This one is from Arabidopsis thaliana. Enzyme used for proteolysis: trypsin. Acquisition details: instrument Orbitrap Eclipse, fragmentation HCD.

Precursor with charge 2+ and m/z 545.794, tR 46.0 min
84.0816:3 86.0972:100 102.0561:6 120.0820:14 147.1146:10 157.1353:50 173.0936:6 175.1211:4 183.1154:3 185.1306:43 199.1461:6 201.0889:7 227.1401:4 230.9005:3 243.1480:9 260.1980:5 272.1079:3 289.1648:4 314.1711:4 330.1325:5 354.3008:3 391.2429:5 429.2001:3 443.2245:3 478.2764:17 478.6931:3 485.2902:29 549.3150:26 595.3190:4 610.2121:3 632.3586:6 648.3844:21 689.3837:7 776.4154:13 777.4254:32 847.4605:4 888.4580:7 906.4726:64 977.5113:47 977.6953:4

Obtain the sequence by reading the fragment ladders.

Precursor m/z 545.794 at 2+ works out to 1089.573 Da neutral mass.

y ladder (C-terminus first), start = water + proton (19.018):
y1 147.1146: +128.0968 = K
y2 260.1980: +113.0834 = L/I
y3 391.2429: +131.0449 = M
y4 478.2764: +87.0335 = S
y5 549.3150: +71.0386 = A
y6 648.3844: +99.0694 = V
y7 777.4254: +129.0410 = E
y8 906.4726: +129.0472 = E
y9 977.5113: +71.0387 = A
What is left from the last y ion to MH+: 113.07 = L/I

Take a proton (1.007) as the start and read the b series from the N-terminus:
b2 185.1306: +184.1233 = a gap, perhaps A + L/I
b3 314.1711: +129.0405 = E
b4 443.2245: +129.0534 = E

The matching peptide is IAEEVASMLK; 1089.574 Da is its calculated mass. The masses do not tell L from I, so that choice is not read from the ladders.

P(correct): 99%
Peak labels: y1+ (147.1146) | y2+ (260.1980) | y3+ (391.2429) | y4+ (478.2764) | y5+ (549.3150) | y6+ (648.3844) | y7+ (777.4254) | y8+ (906.4726) | y9+ (977.5113) | b2+ (185.1306) | b3+ (314.1711) | b4+ (443.2245) | y8-H2O+ (888.4580) | b6-H2O+ (595.3190) | a2+ (157.1353) | int. AE-CO (173.0936) | int. AE (201.0889) | int. AEE (330.1325) | imm K-NH3 (84.0816) | imm L/I (86.0972) | imm E (102.0561)